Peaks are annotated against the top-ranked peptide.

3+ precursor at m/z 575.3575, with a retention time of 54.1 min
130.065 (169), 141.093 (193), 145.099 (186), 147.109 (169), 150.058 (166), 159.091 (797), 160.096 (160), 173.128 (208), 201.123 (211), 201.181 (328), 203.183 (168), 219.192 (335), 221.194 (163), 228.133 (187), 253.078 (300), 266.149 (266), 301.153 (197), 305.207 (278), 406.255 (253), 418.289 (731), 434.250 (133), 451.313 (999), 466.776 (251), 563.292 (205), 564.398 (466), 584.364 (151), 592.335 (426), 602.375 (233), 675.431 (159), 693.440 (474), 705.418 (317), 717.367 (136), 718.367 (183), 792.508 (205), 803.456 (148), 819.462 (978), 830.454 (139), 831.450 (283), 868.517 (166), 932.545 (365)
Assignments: 159.09 is imm W | 160.10 is imm W iso1 | 228.13 is int LN | 406.26 is b1 | 451.31 is y1 | 564.40 is y2 | 592.34 is b2 | 675.43 is y3-H2O | 693.44 is y3 | 705.42 is b3 | 792.51 is y4 | 819.46 is b4 | 932.55 is b5
Possible sequences:
1. (+304.21)-TWLNLVELK(+304.21)	99%
Calculated mass: 1723.0494 Da
Bonds covered: 8 of 8
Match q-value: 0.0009
Precursor neutral mass: 1723.051 Da

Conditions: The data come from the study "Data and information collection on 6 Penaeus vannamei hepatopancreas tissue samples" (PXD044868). The sample comes from Penaeus vannamei. Conditions of this sample: material: hepatopancreas; treatment: white spot syndrome virus infection; time: 12 h post infection. Cleavage enzyme: trypsin. MS instrument: Q Exactive HF.